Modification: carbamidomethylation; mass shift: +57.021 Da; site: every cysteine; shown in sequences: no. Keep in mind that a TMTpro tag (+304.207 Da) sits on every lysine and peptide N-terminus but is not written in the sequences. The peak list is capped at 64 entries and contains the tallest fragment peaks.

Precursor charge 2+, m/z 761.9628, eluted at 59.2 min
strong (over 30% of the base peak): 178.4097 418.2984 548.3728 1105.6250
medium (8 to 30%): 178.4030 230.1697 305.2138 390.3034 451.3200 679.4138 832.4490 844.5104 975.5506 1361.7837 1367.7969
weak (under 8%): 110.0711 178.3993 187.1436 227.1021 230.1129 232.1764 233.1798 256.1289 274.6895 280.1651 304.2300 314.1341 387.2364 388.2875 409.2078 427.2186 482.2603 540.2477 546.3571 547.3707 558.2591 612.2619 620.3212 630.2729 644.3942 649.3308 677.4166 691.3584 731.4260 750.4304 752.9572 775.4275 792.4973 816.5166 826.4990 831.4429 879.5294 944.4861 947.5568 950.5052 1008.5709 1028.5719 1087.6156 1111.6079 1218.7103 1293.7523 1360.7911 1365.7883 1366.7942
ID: LPESLMPK
P(correct): 99%
Modifications: only the fixed ones
Theoretical neutral mass: 1521.9086 Da
Bond coverage: 7 of 7
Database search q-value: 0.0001
Order not shown by the fragments: none
Fragment annotation: 227.1021: internal-PE; 305.2138: whole tag; 314.1341: internal-PES; 390.3034: a1; 418.2984: b1; 427.2186: internal-PESL; 451.3200: y1; 548.3728: y2; 558.2591: internal-PESLM; 644.3942: b3; 679.4138: y3; 731.4260: b4; 752.9572: precursor-H2O++; 792.4973: y4; 816.5166: a5; 826.4990: b5-H2O; 844.5104: b5; 879.5294: y5; 947.5568: a6; 975.5506: b6; 1008.5709: y6; 1087.6156: y7-H2O; 1105.6250: y7

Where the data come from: Sample organism: Homo sapiens. Cleavage enzyme: trypsin. The instrument in this experiment was Orbitrap Fusion Lumos; ions were fragmented by HCD.